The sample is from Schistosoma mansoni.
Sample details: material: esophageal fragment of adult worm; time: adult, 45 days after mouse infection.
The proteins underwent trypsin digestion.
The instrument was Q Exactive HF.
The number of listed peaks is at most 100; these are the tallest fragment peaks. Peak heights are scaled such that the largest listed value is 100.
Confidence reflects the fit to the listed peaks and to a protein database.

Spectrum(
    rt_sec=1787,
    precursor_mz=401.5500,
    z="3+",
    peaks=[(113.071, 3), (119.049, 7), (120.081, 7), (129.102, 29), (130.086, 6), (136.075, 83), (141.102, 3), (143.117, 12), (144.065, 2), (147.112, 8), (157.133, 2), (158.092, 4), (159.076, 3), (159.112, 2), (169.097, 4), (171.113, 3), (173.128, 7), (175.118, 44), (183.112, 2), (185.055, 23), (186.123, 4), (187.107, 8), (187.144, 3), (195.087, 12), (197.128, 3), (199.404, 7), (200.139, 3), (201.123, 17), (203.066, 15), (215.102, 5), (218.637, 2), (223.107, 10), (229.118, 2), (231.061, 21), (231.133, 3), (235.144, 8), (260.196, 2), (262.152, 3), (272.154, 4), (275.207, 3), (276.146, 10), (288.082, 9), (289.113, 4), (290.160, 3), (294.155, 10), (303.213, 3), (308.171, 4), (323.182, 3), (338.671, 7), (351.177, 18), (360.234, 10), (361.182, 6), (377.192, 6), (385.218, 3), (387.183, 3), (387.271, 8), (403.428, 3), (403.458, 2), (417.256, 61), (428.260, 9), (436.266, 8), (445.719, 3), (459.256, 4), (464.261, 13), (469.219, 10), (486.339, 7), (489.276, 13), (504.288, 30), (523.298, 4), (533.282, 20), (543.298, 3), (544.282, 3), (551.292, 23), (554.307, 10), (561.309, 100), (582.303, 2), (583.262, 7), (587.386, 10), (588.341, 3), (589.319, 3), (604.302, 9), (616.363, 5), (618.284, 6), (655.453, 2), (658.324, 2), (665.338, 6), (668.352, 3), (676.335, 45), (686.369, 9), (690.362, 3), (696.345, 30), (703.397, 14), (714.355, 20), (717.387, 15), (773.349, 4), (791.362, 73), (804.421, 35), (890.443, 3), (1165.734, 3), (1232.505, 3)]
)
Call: VADLSLDKGER (99%)
Modifications: none | Calculated monoisotopic mass: 1201.6303 Da | Precursor error: -1.7 ppm | Share of listed intensity explained: 13% | Cleavages seen: 8 of 10 | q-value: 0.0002 | Source protein: Pol polyprotein (Q6IFU1) | Position in protein: 60-70 | Neutral mass: 1201.628 Da | Residues the ladder does not order: V1-A2, G9-E10
Interpreted peaks: y1 +R (175.118), y3 +GE (361.182), y4 +K (489.276), y5 +D (604.302), y6 +L (717.387), y7 +S (804.421), y8++ +L (459.256), b2 +VA (171.113), y1-NH3 (158.092), a2 (143.117)
Apparently also in the isolation window: GVHGLSYVDDGSGGKR, charge 4, m/z 401.70; its peaks: b3 (294.155), y2 (303.213), b4 (351.177), y3 (360.234), y4 (417.256), b5 (464.261), y5 (504.288), b6 (551.292), y6 (561.309), y7 (676.335), b7 (714.355), y8 (791.362)